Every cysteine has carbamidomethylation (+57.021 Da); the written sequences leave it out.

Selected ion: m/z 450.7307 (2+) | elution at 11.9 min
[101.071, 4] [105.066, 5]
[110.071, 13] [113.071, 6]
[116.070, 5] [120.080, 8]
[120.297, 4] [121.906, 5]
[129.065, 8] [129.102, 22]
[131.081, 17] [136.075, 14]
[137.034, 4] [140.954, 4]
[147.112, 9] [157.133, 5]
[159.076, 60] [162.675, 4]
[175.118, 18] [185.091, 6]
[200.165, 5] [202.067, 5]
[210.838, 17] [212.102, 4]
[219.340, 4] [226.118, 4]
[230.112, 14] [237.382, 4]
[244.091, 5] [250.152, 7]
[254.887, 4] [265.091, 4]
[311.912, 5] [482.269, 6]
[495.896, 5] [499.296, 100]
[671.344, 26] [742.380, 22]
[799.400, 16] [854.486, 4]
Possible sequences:
1. TGAGDPNIR (confident, 99%)
PTMs: none; Molecular formula: C36H61N13O14; Error: +0.8 ppm; Intensity explained: 63%; Bond coverage: 5 of 8; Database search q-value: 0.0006
Peaks accounted for: 101.071: internal GA-CO, 129.065: internal GA, 131.081: a2, 159.076: b2, 175.118: y1, 212.102: b3-H2O, 230.112: b3, 244.091: internal AGD, 250.152: y4²⁺, 482.269: y4-NH3, 499.296: y4, 671.344: y6, 742.380: y7, 799.400: y8

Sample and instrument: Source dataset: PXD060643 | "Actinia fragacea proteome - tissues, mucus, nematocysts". Species of origin: Actinia fragacea. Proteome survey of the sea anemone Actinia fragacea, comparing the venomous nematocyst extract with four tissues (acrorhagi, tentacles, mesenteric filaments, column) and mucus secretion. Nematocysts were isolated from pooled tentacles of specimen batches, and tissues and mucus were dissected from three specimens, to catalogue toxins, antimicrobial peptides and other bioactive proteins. Recorded for this sample: extract: SDT buffer protein extract, trypsin digest. The digesting enzyme was trypsin. Mass spectrometer used: Q Exactive HF.